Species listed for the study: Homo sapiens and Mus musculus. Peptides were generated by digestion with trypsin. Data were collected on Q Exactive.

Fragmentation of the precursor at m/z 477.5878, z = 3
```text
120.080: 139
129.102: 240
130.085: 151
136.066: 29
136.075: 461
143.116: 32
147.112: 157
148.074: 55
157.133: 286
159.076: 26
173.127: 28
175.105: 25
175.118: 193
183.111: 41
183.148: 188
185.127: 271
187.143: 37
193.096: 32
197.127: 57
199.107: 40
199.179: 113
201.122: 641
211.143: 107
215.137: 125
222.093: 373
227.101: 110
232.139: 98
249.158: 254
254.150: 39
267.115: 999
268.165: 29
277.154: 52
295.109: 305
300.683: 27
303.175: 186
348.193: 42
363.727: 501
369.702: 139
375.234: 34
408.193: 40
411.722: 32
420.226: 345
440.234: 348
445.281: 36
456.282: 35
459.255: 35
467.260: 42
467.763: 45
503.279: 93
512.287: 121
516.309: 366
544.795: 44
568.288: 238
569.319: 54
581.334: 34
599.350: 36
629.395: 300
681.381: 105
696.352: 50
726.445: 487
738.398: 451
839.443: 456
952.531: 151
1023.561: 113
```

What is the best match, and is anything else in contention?
MYIALTGLQHAGR (99%)

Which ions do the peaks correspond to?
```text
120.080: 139 unknown
129.102: 240 unknown
130.085: 151 unknown
136.066: 29 unknown
136.075: 461 imm Y
143.116: 32 unknown
147.112: 157 unknown
148.074: 55 unknown
157.133: 286 int IA-CO
159.076: 26 int TG
173.127: 28 unknown
175.105: 25 unknown
175.118: 193 y1
183.111: 41 unknown
183.148: 188 unknown
185.127: 271 int IA
187.143: 37 int LT-CO
193.096: 32 unknown
197.127: 57 int LT-H2O
199.107: 40 unknown
199.179: 113 unknown
201.122: 641 unknown
211.143: 107 unknown
215.137: 125 int LT
222.093: 373 unknown
227.101: 110 unknown
232.139: 98 y2
249.158: 254 int YI-CO
254.150: 39 unknown
267.115: 999 a2
268.165: 29 unknown
277.154: 52 int YI
295.109: 305 b2
300.683: 27 unknown
303.175: 186 y3
348.193: 42 int YIA
363.727: 501 unknown
369.702: 139 y7++
375.234: 34 unknown
408.193: 40 b3
411.722: 32 unknown
420.226: 345 y8++
440.234: 348 y4
445.281: 36 unknown
456.282: 35 unknown
459.255: 35 unknown
467.260: 42 unknown
467.763: 45 y9-H2O++
503.279: 93 y10-H2O++
512.287: 121 y10++
516.309: 366 unknown
544.795: 44 unknown
568.288: 238 y5
569.319: 54 unknown
581.334: 34 unknown
599.350: 36 unknown
629.395: 300 unknown
681.381: 105 y6
696.352: 50 unknown
726.445: 487 unknown
738.398: 451 y7
839.443: 456 y8
952.531: 151 y9
1023.561: 113 y10
```

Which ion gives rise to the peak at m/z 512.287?
Peak m/z 512.287 -> y10++: the last 10 residues (ALTGLQHAGR), charge 2+.

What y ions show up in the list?
y1, y2, y3, y4, y5, y6, y7, y8, y9 and y10.